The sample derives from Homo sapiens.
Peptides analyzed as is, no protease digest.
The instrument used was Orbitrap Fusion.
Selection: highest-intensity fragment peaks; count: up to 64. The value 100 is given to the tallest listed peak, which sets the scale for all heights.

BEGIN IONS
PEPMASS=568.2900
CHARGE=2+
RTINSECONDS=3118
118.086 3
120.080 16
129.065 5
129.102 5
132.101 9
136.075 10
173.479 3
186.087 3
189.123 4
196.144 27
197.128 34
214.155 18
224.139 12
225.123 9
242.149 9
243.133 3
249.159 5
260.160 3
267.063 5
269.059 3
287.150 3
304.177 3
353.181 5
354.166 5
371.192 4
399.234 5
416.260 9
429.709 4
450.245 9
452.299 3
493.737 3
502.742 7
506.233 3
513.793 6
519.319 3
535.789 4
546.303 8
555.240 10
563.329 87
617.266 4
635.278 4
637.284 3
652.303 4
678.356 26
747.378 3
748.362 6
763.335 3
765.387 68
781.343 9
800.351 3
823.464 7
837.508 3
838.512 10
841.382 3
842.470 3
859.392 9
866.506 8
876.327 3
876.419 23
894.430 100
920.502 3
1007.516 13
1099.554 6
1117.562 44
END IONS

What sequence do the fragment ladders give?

From precursor m/z 568.2900 and charge 2+, the neutral mass comes to 1134.565 Da.

The y-ion series, read from the C-terminus, with a start of 19.018 (water plus a proton):
y1 132.101: +113.083 = L/I
y2 260.160: +128.059 = Q
y3 416.260: +156.100 = R
y4 563.329: +147.069 = F
y5 678.356: +115.027 = D
y6 765.387: +87.031 = S
y7 894.430: +129.043 = E
y8 1007.516: +113.086 = L/I
MH+ - last y ion: 128.06 = Q

b series read N-terminus first; origin at a proton (1.007):
b2 242.149: +241.142 = a mass that would fit L/I + Q
b3 371.192: +129.043 = E
b? 876.419: +505.227 = a gap that this step does not resolve
Last b ion to whole peptide (MH+, less water): 241.14 = a mass that would fit L/I + Q

Peptide matched to the spectrum: QLESDFRQL, computed mass 1134.567 Da. These steps cannot tell L from I.

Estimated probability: 0.99
Explained peaks: imm. F 120.080, y1+ 132.101, a2+ 214.155, b2-H2O+ 224.139, b2-NH3+ 225.123, b2+ 242.149, y2-NH3+ 243.133, y2+ 260.160, int(FR) 304.177, b3-H2O+ 353.181, b3-NH3+ 354.166, b3+ 371.192, y3-NH3+ 399.234, y3+ 416.260, b7-H2O++ 429.709, b8-H2O++ 493.737, b8++ 502.742, int(SDFR) 506.233, y4-NH3+ 546.303, b5-H2O+ 555.240, y4+ 563.329, y5+ 678.356, y6-H2O+ 747.378, y6-NH3+ 748.362, y6+ 765.387, b7-NH3+ 859.392, b7+ 876.419, y7+ 894.430, y8+ 1007.516